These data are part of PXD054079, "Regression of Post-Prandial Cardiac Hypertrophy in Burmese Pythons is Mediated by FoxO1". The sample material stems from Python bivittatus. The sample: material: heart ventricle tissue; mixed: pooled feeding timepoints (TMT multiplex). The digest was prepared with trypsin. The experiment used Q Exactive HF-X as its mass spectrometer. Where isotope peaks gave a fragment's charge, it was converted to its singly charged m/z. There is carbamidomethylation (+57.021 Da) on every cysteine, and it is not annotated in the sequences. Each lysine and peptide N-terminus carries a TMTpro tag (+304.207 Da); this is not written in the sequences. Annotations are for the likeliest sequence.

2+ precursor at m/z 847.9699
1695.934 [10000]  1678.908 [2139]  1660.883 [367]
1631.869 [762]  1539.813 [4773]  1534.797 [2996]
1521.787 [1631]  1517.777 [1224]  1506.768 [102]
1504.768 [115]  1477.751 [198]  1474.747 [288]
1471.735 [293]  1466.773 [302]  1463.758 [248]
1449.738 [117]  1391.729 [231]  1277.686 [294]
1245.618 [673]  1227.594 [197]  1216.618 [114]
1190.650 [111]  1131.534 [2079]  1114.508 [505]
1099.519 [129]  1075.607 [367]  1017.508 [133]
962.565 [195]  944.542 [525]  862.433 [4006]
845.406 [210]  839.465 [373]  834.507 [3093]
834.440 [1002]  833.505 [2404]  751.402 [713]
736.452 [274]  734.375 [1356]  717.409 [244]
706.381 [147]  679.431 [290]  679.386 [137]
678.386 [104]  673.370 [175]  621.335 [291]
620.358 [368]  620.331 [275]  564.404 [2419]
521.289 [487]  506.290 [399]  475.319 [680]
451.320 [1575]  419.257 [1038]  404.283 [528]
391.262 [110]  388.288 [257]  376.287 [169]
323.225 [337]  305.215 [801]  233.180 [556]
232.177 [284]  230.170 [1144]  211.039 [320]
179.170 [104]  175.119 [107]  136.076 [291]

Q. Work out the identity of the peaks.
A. {"y_1": 451.32, "y_2": 564.40, "y_3": 679.43, "y_4": 736.45, "y_5": 833.51, "y_7": 1075.61, "b_1": 419.26, "b_2": 506.29, "b_3": 620.33, "b_4": 734.38, "b_5": 862.43, "b_8": 1131.53, "y_6-NH3": 944.54, "b_5-NH3": 845.41, "b_8-NH3": 1114.51, "b_9-NH3": 1227.59, "a_1": 391.26, "a_4": 706.38, "a_5": 834.44, "whole tag": 305.22}

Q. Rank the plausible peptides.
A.
#1 NSNNQPGDLK (0.99)

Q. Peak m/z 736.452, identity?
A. Identity of m/z 736.452: y_4 - the last 4 residues (GDLK), charge 1+.

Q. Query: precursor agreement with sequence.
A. The m/z should be 847.9695 in theory, so the error is +0.5 ppm.

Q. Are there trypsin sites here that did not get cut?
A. None were missed.

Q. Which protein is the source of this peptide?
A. F-actin-monooxygenase MICAL2 isoform X1 (MICAL2, A0A9F5J4M9), residues 490 to 499.